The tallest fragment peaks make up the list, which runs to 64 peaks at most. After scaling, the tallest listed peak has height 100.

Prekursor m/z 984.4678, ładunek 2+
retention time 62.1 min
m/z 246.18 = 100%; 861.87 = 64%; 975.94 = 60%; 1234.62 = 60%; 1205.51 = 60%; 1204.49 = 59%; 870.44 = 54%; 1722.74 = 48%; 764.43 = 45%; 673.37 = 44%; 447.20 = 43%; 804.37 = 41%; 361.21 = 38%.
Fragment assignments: 246.18 y(2) +VK | 361.21 y(3) +D | 764.43 y(6) +QKF | 1234.62 y(10) | 447.20 b(4) | 1204.49 b(11) | 804.37 b(14)++ +QKF | 1722.74 b(15) +D | 861.87 b(15)++ | 975.94 p-NH3++
Call: NANFTGEHFADQKFDVK - highly likely, 90%
PTMs: none | Chemical formula: C88H126N24O28 | Precursor mass error: +1.9 ppm | Explained intensity: 78% | Bonds covered: 5 of 16 | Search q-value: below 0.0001 | From protein: Quinol oxidase subunit 2 (BATR1942_17005, A0ABM5M2A7) | Position in protein: 208-224 | Measured neutral mass: 1966.921 Da | Order not shown by the fragments: N1-F4, T5-E7, H8-D11, Q12-F14, V16-K17

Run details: The specimen is from Bacillus atrophaeus ATCC 9372. Shotgun proteomics was used to catalogue the proteome of Bacillus atrophaeus spores, a biological indicator used to test decontamination procedures. Four spore protein samples were analysed. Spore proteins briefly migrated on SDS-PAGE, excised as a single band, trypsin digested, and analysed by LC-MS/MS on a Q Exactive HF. Sample conditions: strain: ATCC 9372; material: spores; extract: SDS-PAGE single band, trypsin digest. Digestion of the proteins employed trypsin. Tandem mass spectra were obtained on Q Exactive HF.